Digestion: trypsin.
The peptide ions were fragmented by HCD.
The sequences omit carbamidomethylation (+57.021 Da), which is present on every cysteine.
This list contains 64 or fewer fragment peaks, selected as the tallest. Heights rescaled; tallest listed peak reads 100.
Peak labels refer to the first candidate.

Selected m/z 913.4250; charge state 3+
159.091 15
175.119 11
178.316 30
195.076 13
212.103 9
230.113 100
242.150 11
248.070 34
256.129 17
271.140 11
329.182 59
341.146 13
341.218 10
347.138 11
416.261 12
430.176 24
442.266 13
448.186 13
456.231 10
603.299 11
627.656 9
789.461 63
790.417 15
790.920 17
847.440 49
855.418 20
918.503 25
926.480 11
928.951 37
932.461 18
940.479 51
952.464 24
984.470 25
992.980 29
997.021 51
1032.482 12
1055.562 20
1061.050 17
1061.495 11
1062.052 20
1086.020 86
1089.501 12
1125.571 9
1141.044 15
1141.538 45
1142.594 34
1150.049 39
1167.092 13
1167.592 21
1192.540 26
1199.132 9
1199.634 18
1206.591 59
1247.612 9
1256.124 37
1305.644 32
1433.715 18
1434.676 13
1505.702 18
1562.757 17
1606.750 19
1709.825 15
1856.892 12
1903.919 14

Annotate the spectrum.
y(1)+ +R (175.12), y(4)+ +GHS (456.23), y(5)+ +F (603.30), y(8)+ +SEL (932.46), y(9)+ +E (1061.50), y(10)+ +M (1192.54), y(12)+ +EL (1434.68), y(13)+ +A (1505.70), y(14)+ +T (1606.75), y(17)+ +PSL (1903.92), y(17)++ (952.46), y(18)++ +C (1032.48), y(19)++ +N (1089.50), b(2)+ +SC (248.07), b(3)+ +V (347.14), b(4)+ +T (448.19), b(4)-H2O+ (430.18)

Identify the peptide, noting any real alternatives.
{"SCVTINCPSLTAELMESELFGHSR": "99%"}
Likely also present: TQVLQWQFFEQYSHEPYIAVAR/3 at m/z 914.12, with b(2)+ (230.11), b(3)+ (329.18), y(4)+ (416.26), b(4)+ (442.27), y(7)+ (789.46), y(8)+ (918.50), y(9)+ (1055.56), y(10)+ (1142.59), y(12)+ (1433.72), y(13)+ (1562.76), y(14)+ (1709.83), y(15)+ (1856.89)